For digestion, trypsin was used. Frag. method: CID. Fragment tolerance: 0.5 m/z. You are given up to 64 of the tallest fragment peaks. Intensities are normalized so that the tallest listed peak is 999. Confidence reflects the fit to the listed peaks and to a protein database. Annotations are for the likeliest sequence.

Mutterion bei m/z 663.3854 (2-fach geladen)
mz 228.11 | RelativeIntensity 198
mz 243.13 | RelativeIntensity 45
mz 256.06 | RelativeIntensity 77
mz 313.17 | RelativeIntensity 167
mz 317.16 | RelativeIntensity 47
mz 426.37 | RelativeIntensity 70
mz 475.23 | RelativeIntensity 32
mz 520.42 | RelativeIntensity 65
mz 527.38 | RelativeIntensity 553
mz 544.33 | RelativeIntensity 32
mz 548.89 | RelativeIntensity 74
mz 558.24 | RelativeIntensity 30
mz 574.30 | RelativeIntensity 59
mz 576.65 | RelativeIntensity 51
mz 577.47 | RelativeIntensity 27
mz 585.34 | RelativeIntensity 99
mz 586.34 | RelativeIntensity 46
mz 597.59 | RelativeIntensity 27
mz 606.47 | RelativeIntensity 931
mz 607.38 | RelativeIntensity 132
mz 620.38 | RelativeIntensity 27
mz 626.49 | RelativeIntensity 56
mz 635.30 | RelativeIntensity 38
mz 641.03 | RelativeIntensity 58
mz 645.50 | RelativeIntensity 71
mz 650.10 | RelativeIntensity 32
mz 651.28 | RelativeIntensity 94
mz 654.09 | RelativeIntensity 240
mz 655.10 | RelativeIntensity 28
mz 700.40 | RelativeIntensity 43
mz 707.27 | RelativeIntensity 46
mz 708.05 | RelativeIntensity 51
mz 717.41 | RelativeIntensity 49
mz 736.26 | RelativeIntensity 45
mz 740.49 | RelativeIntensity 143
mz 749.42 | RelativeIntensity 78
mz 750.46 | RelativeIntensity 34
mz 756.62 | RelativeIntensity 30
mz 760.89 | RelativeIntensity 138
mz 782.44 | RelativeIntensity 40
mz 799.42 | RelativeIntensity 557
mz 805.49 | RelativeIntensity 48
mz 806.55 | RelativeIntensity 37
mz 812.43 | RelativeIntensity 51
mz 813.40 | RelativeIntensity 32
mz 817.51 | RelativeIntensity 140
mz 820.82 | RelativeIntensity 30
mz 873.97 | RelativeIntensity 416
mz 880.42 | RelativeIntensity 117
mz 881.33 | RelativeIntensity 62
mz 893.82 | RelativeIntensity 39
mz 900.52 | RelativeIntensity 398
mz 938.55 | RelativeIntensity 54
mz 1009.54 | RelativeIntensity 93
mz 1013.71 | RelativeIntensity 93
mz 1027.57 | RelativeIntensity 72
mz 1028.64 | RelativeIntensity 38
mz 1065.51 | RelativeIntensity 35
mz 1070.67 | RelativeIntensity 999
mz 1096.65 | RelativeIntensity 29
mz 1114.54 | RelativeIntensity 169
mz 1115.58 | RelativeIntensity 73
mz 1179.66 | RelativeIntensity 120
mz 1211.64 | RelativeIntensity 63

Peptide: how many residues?
Peptide length = 12 residues.

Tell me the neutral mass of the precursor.
Multiplying (m/z − 1.00728) by 2 gives a neutral mass of 1324.756 Da.

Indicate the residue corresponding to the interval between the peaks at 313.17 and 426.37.
The spacing of 113.20 matches leucine or isoleucine (L/I), whose residue mass is 113.08.

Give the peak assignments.
y3 at 317.16, y5 at 527.38, y6 at 626.49, y7 at 740.49, y8 at 900.52, y9 at 1013.71, y10 at 1070.67, y11^2 at 585.34, b2 at 256.06, b3 at 313.17, b4 at 426.37, b5 at 586.34, b6 at 700.40, b7 at 799.42, b9 at 1009.54, b11 at 1179.66, y2-NH3 at 243.13, b7-NH3 at 782.44, a2 at 228.11, a5 at 558.24

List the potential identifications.
(+57.02)-VVGLC(+57.02)NVPIGIK, probability 0.85

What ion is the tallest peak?
The ion observed at m/z 1070.67 is y10. It represents the last 10 residues (GLCNVPIGIK), charge 1+.

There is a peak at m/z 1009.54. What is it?
It is b9 at m/z 1009.54: the first 9 residues (VVGLCNVPI), charge 1+.